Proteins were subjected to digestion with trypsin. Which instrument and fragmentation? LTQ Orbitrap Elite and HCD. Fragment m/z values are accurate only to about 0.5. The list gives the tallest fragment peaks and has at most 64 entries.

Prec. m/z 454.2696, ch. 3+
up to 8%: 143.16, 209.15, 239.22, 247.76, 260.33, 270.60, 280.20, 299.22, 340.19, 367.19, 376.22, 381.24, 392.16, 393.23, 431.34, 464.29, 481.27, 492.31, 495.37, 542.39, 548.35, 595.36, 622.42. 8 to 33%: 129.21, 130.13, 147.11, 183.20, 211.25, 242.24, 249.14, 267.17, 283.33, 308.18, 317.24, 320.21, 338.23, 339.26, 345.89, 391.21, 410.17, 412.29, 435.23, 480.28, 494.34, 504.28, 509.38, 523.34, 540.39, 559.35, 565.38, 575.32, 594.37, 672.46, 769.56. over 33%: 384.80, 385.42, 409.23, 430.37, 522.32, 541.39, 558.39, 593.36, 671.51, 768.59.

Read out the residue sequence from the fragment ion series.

Precursor m/z 454.2696, charge 3+, neutral mass 1359.787 Da.

Reading from the C-terminal end, the y series starts at water plus a proton (19.018):
y1 147.11: +128.09 = K/Q
y2 260.33: +113.22 = L/I
y3 317.24: +56.91 = G
y4 430.37: +113.13 = L/I
y5 558.39: +128.02 = K/Q
y6 671.51: +113.12 = L/I
y7 768.59: +97.08 = P
Difference between MH+ and the last y ion: 592.20 = residues left unassigned

b-ion series, N-terminus onward, starting at 1.007 (a proton):
b2 267.17: +266.16 = a mass that would fit C + Y, or E + H
b3 338.23: +71.06 = A
b4 409.23: +71.00 = A
b5 522.32: +113.09 = L/I
b6 593.36: +71.04 = A

So far the sequence reads [266.16]AALAPL(K/Q)LGL(K/Q), with masses in place of the unread parts. L = Leu or Ile.

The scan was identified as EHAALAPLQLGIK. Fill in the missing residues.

- EH: calculated 266.102, observed 266.16
Total: 1359.787 Da calculated, 1359.787 Da from the precursor.

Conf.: 0.99
Peak labels: 384.80 y7^2, 593.36 b6, 768.59 y7, 522.32 b5, 409.23 b4, 671.51 y6, 558.39 y5, 430.37 y4, 541.39 y5-NH3, 769.56 y7 iso1, 338.23 b3, 391.21 b4-H2O, 594.37 b6 iso1, 147.11 y1, 317.24 y3, 267.17 b2, 523.34 b5 iso1, 494.34 a5, 672.46 y6 iso1, 540.39 y5-H2O, 504.28 b5-H2O, 410.17 b4 iso1, 320.21 b3-H2O, 130.13 y1-NH3, 249.14 b2-H2O, 559.35 y5 iso1, 129.21 y1-H2O, 345.89 b7^2, 575.32 b6-H2O, 242.24 y2-H2O, 431.34 y4 iso1, 299.22 y3-H2O, 393.23 b8-H2O^2, 260.33 y2, 392.16 b4-H2O iso1, 239.22 a2, 381.24 a4